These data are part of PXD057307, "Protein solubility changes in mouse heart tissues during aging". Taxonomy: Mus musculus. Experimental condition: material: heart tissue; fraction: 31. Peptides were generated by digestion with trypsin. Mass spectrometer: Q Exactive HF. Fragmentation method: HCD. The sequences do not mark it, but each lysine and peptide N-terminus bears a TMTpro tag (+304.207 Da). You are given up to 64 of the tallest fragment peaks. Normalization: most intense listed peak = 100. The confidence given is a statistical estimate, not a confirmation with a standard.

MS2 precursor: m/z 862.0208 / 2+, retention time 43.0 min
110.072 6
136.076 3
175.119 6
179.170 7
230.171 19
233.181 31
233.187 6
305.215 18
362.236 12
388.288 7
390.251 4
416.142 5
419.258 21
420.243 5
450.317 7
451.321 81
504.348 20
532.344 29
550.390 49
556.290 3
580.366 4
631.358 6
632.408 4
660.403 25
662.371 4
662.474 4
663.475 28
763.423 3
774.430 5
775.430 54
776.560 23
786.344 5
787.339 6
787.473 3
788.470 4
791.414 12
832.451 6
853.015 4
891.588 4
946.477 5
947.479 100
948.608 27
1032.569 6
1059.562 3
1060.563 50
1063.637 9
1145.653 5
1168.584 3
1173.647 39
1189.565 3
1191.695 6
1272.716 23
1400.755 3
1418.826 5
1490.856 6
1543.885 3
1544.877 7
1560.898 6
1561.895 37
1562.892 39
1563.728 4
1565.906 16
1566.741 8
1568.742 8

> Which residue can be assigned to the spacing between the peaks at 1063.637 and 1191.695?
The difference is 128.058, which corresponds to glutamine (Q), residue mass 128.059.

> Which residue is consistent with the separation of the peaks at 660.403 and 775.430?
That is a gap of 115.027, so it matches aspartate (D) (residue mass 115.027).

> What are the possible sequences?
GGIQDGDIIVK
Probability correct: 99%
Next best: none

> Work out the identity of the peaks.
{"b7": 947.48, "y1": 451.32, "b5": 775.43, "b8": 1060.56, "y2": 550.39, "b9": 1173.65, "b3": 532.34, "y3": 663.48, "y6": 948.61, "b4": 660.40, "b10": 1272.72, "y4": 776.56, "b2": 419.26, "a3": 504.35, "cleaved tag": 305.22, "b1": 362.24, "y7": 1063.64, "b6": 832.45, "a8": 1032.57, "y8": 1191.70, "a9": 1145.65, "internal QDGD": 416.14, "precursor-H2O++": 853.02, "a4": 632.41, "y5": 891.59}

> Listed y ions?
y1, y2, y3, y4, y5, y6, y7 and y8.

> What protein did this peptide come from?
Serine protease HTRA3 (Htra3, Q9D236), residues 406 to 416.

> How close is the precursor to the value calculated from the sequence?
Calculation gives m/z 862.0159, hence an error of +5.7 ppm.